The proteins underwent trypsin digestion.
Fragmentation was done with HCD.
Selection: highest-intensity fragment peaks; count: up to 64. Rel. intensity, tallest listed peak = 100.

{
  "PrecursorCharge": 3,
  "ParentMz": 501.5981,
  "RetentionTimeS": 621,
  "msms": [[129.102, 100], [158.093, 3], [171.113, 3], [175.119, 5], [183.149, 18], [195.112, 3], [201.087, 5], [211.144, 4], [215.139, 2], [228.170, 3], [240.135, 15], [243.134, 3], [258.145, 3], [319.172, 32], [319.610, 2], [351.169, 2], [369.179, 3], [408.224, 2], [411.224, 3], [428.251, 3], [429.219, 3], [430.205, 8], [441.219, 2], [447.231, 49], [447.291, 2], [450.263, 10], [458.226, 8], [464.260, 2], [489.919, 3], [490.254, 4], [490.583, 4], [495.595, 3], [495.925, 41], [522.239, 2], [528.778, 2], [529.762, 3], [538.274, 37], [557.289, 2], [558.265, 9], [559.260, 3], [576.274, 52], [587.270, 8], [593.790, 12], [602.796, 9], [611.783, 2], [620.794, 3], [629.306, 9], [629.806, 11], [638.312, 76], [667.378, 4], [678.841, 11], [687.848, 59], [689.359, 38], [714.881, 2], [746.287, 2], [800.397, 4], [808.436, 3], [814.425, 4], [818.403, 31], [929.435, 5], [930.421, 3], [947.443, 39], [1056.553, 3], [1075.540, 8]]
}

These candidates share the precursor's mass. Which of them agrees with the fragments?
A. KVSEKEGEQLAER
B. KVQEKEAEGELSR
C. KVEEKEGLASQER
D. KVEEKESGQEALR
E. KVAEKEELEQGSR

Answer: E

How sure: 0.99
Matched peaks:
175.119,y1+
319.172,y3+
447.231,y4+
576.274,y5+
689.359,y6+
818.403,y7+
947.443,y8+
1075.540,y9+
538.274,y9++
602.796,y10++
638.312,y11++
687.848,y12++
228.170,b2+
428.251,b4+
814.425,b7+
464.260,b8++
1056.553,b9+
528.778,b9++
158.093,y1-NH3+
429.219,y4-H2O+
430.205,y4-NH3+
558.265,y5-H2O+
800.397,y7-H2O+
929.435,y8-H2O+
930.421,y8-NH3+
529.762,y9-NH3++
593.790,y10-H2O++
629.306,y11-H2O++
629.806,y11-NH3++
678.841,y12-H2O++
211.144,b2-NH3+
411.224,b4-NH3+
667.378,b6-H2O+
495.595,precursor-H2O+++
495.925,precursor-NH3+++
171.113,int(VA)
201.087,int(AE)
215.139,int(EL-CO)
240.135,int(EK-H2O)
243.134,int(EL)
258.145,int(EK)
458.226,int(AEKE)